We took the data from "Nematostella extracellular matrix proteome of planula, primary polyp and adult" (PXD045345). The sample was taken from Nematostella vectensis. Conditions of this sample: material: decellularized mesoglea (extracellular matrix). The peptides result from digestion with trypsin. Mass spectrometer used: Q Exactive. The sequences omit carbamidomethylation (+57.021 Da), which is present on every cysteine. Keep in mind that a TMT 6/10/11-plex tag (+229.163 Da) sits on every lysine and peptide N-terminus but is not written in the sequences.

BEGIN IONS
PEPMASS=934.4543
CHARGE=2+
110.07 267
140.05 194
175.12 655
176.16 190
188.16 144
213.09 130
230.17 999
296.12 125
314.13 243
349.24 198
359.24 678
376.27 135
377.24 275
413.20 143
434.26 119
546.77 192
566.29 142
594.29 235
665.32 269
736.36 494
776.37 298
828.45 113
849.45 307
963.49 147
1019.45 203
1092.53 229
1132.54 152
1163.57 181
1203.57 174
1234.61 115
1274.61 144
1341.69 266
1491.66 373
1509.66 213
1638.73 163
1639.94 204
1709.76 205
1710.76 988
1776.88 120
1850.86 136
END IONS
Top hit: FGCAAINEAACDLAR (firm)
Mods: only the fixed ones; Precursor error: +1.1 ppm; Matched intensity: 63%; Bonds covered: 12 of 14; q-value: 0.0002; From protein: Hcy-binding domain-containing protein (NEMVEDRAFT_v1g236455, A7RLS1); Taxon: Nematostella vectensis; Order taken from the database: C11-D12, L13-A14
Assigned peaks: 175.12 is y1, 230.17 is intact tag, 349.24 is a1, 359.24 is y3, 377.24 is b1, 434.26 is b2, 566.29 is a3, 594.29 is b3, 665.32 is b4, 736.36 is b5, 776.37 is y7, 849.45 is b6, 963.49 is b7, 1019.45 is y9, 1092.53 is b8, 1132.54 is y10, 1163.57 is b9, 1203.57 is y11, 1234.61 is b10, 1274.61 is y12, 1491.66 is y14, 1509.66 is b12